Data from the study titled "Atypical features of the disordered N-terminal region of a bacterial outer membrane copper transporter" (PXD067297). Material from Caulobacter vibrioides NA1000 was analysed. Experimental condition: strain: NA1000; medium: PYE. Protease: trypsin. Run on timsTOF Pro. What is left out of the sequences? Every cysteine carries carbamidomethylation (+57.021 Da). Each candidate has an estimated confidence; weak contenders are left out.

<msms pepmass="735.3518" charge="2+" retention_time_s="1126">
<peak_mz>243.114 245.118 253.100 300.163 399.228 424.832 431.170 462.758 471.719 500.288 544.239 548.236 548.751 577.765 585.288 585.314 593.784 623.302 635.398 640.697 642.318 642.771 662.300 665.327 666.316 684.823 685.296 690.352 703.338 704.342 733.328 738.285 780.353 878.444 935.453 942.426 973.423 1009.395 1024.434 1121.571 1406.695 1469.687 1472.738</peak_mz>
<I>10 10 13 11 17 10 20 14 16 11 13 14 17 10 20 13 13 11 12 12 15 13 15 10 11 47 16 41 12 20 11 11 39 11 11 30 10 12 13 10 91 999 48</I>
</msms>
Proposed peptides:
1) GEVLEHDPM(ox)ALDK (0.90)
Monoisotopic mass: 1468.6868 Da | From protein: Small ribosomal subunit protein uS3 (rpsC, B8H4E0) | Taxon: Caulobacter vibrioides
Annotated peaks:
y2-NH3	245.12
b4	399.23
y8 2+	471.72
b10 2+	548.24
y11 2+	642.32
b12 2+	662.30
b6	665.33
y6	690.35
b7	780.35
y8	942.43
b9	1024.43
prec	1469.69